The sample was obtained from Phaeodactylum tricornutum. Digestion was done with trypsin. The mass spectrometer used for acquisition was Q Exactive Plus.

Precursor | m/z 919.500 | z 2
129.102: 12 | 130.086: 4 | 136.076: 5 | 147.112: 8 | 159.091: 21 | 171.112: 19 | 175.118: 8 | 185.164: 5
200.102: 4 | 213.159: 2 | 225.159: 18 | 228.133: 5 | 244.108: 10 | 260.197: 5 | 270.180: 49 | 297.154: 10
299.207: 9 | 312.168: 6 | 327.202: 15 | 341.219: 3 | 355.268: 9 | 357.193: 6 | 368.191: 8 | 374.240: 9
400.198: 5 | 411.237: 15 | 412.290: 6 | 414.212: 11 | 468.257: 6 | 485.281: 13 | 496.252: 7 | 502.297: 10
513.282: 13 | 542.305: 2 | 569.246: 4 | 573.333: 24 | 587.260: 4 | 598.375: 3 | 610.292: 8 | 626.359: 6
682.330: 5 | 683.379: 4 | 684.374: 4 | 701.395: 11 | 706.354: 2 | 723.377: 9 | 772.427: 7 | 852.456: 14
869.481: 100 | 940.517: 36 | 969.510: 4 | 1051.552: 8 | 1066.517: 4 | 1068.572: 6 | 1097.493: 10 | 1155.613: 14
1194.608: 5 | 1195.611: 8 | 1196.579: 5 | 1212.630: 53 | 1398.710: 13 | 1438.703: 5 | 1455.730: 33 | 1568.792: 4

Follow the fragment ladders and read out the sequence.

Neutral precursor mass: 1836.985 Da, from m/z 919.500 at charge 2+.

For the y series, read from the C-terminus and start from water plus a proton (19.018):
y1 147.112: +128.094 = K
y2 260.197: +113.085 = L/I
y3 374.240: +114.043 = N
y4 502.297: +128.057 = Q
y5 573.333: +71.036 = A
y6 701.395: +128.062 = Q
y7 772.427: +71.032 = A
y8 869.481: +97.054 = P
y9 940.517: +71.036 = A
y10 1068.572: +128.055 = Q
y11 1155.613: +87.041 = S
y12 1212.630: +57.017 = G
y13 1398.710: +186.080 = W
y14 1455.730: +57.020 = G
Final y -> MH+: 382.26 = residues not identified by this step

b ladder, starting at 1.007 for a proton, read from the N-terminus:
b2 171.112: +170.105 = a mass that would fit A + V, or G + L/I
b3 270.180: +99.068 = V
b 626.359: +356.179 = residues not identified by this step
b 683.379: +57.020 = G
b 969.510: +286.131 = residues not identified by this step

The complement of y 1455.730 lies 113.09 from b 270.180: L/I

Partial sequence: <gap 170.105>VLGWGSQAPAQAQNLK. Each L may be isoleucine.

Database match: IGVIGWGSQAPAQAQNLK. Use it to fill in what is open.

170.105 = IG (calculated 170.106)
Peptide mass: 1836.985 Da (calculated).

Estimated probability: 99%
Peak annotations:
y8	869.48
y12	1212.63
b3	270.18
y9	940.52
y14	1455.73
y5	573.33
W immonium	159.09
b2	171.11
internal-GVIG	327.20
y11	1155.61
y8-NH3	852.46
y13	1398.71
y1-H2O	129.10
y6	701.40
internal-IGWG	414.21
internal-GW	244.11
internal-QAP	297.15
y4	502.30
y3	374.24
y1	147.11
internal-PAQAQN	610.29
y10-NH3	1051.55
internal-QAPA	368.19
y12-NH3	1195.61
internal-PAQAQ	496.25
y7	772.43
b6	626.36
y10	1068.57
internal-IGW	357.19
y12-H2O	1194.61
internal-VI-CO	185.16
internal-NL	228.13
y14-NH3	1438.70
y2	260.20
b10	969.51
b7	683.38
y6-NH3	684.37
y1-NH3	130.09
internal-QA	200.10
y15	1568.79
internal-VI	213.16